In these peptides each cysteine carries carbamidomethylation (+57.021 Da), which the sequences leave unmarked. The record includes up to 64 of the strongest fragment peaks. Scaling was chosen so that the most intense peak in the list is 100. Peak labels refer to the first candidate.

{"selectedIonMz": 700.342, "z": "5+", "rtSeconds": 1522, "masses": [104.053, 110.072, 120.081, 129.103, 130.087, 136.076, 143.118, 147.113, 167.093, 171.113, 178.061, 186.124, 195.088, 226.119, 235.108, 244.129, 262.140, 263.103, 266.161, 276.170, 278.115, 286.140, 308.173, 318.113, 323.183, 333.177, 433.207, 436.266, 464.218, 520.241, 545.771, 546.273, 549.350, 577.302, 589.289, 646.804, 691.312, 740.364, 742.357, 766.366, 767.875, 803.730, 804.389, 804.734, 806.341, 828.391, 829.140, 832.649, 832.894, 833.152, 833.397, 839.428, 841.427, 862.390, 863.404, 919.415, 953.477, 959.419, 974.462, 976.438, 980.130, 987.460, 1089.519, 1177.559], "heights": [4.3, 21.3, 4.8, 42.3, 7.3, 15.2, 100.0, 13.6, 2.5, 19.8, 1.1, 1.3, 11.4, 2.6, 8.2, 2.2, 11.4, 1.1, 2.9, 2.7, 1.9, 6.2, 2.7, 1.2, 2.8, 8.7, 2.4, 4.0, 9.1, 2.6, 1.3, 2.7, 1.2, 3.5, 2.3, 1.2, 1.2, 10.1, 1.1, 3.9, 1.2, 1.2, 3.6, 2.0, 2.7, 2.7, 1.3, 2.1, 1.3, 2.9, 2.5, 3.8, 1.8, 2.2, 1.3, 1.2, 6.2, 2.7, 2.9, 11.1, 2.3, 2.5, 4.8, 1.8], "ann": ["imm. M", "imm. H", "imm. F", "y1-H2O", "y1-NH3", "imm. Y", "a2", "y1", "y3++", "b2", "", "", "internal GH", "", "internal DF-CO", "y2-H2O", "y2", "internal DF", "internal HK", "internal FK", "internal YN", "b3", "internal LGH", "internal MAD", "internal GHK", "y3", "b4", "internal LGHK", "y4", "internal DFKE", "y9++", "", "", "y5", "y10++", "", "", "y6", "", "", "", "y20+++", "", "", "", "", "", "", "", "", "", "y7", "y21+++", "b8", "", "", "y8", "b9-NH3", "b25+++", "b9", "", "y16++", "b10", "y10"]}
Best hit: GIDFKEDGNILGHKLEYNYNSHNVYIMADK
Match confidence: 0.99
Modified residues: none | Formula: C156H233N41O49S | Theoretical neutral mass: 3496.6722 Da | Protein: Green fluorescent protein (GFP, P42212) | Location: 127-156 | Neutral mass: 3496.674 Da

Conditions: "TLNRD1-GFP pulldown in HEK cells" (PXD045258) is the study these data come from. Sample from Homo sapiens. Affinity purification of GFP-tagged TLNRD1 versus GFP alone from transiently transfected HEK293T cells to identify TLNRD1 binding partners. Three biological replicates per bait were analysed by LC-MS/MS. The peptides come from proteins digested with trypsin. Instrument = Orbitrap Fusion Lumos; fragmentation = HCD.